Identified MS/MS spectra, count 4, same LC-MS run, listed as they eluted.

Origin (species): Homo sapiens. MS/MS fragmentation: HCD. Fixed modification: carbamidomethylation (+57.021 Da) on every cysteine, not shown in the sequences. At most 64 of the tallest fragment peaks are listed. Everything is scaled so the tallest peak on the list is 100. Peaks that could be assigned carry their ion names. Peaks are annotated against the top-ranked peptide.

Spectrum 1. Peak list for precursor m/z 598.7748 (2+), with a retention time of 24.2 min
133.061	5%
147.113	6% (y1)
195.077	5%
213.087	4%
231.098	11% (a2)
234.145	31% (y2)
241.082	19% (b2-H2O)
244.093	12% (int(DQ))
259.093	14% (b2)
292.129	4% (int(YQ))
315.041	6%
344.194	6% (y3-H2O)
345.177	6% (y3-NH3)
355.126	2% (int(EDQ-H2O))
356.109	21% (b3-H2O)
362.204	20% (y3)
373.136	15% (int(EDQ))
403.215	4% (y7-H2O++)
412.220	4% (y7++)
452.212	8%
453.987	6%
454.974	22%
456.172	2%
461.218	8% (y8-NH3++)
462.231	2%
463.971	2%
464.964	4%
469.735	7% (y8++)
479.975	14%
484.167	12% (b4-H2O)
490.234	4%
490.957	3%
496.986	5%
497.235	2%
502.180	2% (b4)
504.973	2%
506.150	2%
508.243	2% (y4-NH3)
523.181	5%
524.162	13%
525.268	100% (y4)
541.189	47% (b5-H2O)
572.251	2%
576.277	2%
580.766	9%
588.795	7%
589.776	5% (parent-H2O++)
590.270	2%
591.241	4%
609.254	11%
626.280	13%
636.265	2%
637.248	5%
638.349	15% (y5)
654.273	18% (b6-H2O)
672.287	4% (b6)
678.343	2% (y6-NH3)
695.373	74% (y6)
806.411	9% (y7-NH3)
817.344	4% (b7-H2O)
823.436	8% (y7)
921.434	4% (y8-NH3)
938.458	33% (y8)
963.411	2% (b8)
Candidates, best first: {"EEDQGIYQSK": "99%"}
Share of listed intensity explained: 75%

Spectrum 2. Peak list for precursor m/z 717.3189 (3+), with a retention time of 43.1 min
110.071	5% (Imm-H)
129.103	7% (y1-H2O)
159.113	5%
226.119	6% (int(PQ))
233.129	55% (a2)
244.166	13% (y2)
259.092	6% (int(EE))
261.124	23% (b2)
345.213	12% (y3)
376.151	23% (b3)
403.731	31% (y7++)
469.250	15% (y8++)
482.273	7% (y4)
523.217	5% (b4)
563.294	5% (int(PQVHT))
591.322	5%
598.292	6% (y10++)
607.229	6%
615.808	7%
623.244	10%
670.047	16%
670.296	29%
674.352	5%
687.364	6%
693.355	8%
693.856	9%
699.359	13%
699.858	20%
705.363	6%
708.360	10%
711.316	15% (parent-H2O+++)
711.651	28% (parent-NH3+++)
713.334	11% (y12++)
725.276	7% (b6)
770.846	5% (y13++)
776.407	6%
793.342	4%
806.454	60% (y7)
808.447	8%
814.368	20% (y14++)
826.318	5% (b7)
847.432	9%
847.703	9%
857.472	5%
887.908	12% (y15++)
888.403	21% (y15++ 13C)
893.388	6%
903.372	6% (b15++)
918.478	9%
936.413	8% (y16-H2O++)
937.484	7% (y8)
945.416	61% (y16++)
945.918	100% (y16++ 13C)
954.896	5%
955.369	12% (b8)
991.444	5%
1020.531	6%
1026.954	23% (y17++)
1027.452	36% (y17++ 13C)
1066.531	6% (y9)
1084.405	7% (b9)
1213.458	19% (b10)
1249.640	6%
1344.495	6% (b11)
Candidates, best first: {"PYDFSDTEEEMPQVHTPK": "99%"}
Share of listed intensity explained: 75%

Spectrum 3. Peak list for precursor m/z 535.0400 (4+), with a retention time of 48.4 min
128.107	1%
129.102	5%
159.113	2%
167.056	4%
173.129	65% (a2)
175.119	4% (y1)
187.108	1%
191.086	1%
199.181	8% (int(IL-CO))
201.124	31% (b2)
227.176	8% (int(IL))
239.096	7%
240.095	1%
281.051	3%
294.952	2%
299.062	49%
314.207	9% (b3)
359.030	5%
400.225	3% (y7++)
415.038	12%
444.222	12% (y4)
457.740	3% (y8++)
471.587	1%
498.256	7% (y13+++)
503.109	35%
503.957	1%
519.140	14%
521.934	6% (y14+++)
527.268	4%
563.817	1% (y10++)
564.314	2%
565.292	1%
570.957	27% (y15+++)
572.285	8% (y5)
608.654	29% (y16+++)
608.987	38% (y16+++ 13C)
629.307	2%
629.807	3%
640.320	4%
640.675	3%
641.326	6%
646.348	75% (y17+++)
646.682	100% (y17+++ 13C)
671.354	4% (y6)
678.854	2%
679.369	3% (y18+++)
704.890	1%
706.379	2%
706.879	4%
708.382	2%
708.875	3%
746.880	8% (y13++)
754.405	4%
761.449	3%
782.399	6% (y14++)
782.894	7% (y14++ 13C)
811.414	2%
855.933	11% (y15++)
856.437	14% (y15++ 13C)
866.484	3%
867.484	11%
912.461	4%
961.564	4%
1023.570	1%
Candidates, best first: {"TVILFAHNDLVDKVQPGDR": "99%"}
Share of listed intensity explained: 69%

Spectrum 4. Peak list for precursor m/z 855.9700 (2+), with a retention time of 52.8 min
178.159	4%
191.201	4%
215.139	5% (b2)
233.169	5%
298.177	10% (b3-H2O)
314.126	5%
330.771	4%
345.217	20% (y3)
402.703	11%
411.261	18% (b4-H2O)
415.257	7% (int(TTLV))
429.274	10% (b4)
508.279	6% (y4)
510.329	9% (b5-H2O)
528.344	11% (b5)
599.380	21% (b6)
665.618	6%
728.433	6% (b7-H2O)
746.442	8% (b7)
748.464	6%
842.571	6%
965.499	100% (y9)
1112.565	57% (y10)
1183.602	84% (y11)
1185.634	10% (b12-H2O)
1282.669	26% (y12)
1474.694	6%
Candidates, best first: {"LTTLVAFPSSSVYPTK": "90%"}
Share of listed intensity explained: 88%